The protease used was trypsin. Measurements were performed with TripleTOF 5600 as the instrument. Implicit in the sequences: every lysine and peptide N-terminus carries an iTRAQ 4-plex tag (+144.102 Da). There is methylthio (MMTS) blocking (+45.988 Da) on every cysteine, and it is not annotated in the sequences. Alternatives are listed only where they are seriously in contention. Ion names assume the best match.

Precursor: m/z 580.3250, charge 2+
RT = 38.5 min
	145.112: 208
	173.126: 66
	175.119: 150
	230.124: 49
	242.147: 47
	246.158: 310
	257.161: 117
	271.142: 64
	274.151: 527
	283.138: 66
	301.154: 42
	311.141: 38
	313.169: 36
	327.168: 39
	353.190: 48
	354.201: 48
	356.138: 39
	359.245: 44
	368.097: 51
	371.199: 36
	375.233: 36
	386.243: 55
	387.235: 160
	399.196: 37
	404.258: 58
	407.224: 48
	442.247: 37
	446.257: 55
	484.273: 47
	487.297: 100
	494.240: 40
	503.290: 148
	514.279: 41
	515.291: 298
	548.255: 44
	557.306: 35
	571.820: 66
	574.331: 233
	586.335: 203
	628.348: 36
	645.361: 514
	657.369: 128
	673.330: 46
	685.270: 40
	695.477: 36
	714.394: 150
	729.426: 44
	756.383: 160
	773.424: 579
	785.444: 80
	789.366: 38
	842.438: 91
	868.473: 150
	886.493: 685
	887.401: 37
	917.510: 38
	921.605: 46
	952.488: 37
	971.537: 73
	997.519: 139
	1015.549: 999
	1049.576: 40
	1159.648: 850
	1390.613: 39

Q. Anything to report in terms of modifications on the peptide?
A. Modifications to report: none.

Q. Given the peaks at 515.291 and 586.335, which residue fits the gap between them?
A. Delta = 71.044; match: alanine (A) (residue mass 71.037).

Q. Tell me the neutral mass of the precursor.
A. 1158.635 Da, the result of (m/z minus 1.00728) times 2.

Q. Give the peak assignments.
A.
- 175.119: y1 +R
- 375.233: y3 +TV
- 503.290: y5 +GA
- 574.331: y6 +A
- 645.361: y7 +A
- 773.424: y8 +Q
- 886.493: y9 +I
- 274.151: b1 +E
- 387.235: b2 +I
- 515.291: b3 +Q
- 586.335: b4 +A
- 657.369: b5 +A
- 714.394: b6 +G
- 257.161: y2-17
- 557.306: y6-17
- 628.348: y7-17
- 868.473: b8-18
- 246.158: a1
- 359.245: a2
- 487.297: a3
- 571.820: precursor-17^2+
- 1159.648: precursor
- 271.142: int(QAA)

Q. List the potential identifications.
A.
1. EIQAAGATVR (high)

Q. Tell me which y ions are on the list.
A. y1, y3, y5, y6, y7, y8 and y9.

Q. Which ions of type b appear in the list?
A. b1, b2, b3, b4, b5 and b6.

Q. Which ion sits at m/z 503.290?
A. m/z 503.290 is labelled y5, which refers to the last 5 residues (GATVR), charge 1+.

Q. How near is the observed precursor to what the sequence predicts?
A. The calculated m/z is 580.3312, so the error is -10.7 ppm.